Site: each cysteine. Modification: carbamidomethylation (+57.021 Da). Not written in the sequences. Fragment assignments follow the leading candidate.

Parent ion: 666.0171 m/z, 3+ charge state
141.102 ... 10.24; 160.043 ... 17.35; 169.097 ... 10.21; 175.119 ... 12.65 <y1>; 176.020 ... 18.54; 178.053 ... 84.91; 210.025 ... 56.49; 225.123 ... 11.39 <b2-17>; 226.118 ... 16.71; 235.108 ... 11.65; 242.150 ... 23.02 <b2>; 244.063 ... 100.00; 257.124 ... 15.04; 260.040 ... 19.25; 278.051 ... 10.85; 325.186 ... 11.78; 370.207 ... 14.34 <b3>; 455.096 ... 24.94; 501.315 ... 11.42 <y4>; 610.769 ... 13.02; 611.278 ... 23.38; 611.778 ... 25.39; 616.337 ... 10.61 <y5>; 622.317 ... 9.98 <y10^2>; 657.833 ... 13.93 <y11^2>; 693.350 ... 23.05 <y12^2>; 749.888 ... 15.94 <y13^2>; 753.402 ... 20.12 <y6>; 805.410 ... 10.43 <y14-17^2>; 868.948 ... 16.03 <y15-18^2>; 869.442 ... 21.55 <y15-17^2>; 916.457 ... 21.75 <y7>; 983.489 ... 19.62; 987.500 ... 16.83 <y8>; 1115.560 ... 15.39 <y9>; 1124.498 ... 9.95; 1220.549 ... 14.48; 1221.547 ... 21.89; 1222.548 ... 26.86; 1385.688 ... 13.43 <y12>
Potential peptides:
* IQQQIAAQQAYHDNLVR (0.99)
Modified residues: none | Cleavages seen: 13 of 16 | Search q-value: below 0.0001 | Precursor neutral mass: 1995.029 Da

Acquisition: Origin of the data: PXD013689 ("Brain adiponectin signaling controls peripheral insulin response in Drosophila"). Sample: Drosophila melanogaster. Anti-Myc µMACS immunoprecipitation from whole larval lysate, SDS elution, trypsin digestion, nanoLC-MS/MS on EASY-nLC 1000 with Q Exactive Plus; Mascot/Proline identification, spectral-count quantification with an edgeR negative-binomial test. Sample details: material: whole larvae lysate; extract: anti-Myc immunoprecipitation. Proteolysis was carried out with trypsin.